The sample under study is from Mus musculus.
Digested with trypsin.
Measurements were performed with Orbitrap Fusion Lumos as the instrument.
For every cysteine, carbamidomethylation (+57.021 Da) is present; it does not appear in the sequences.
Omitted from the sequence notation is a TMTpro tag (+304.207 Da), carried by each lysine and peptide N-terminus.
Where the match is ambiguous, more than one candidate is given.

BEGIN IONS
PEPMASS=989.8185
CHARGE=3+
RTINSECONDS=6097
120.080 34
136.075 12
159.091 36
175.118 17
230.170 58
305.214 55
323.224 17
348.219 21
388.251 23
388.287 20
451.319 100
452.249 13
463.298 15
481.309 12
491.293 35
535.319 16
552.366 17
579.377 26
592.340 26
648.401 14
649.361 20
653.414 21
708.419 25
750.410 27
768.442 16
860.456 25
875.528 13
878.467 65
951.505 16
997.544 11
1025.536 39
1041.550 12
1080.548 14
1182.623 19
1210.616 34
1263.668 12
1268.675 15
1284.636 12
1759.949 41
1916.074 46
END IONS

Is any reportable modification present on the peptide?
No modifications to list.

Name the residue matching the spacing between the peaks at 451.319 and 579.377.
Between the peaks lies a gap of 128.058, matching glutamine (Q), for which the residue mass is 128.059.

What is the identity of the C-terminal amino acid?
Lysine [K].

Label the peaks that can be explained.
120.080 immonium F; 159.091 immonium W; 305.214 tag ion; 451.319 y1; 463.298 a1; 491.293 b1; 579.377 y2; 592.340 b2; 649.361 b3; 708.419 y3; 750.410 b4; 860.456 b5-H2O; 878.467 b5; 951.505 y5; 997.544 a6; 1025.536 b6; 1080.548 y6; 1182.623 a8; 1210.616 b8; 1284.636 y8

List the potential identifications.
WTGTQFGQWDTAGFENEEQK
Posterior probability: 0.99
Next best: nothing close

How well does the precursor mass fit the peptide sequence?
Calculation gives m/z 989.8183, hence an error of +0.2 ppm.

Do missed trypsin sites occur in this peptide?
No, none.

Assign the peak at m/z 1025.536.
m/z 1025.536 corresponds to b6, i.e. the first 6 residues (WTGTQF), charge 1+.

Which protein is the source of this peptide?
Lysine-rich nucleolar protein 1 (Knop1, Q9Z2Q2), residues 374 to 393.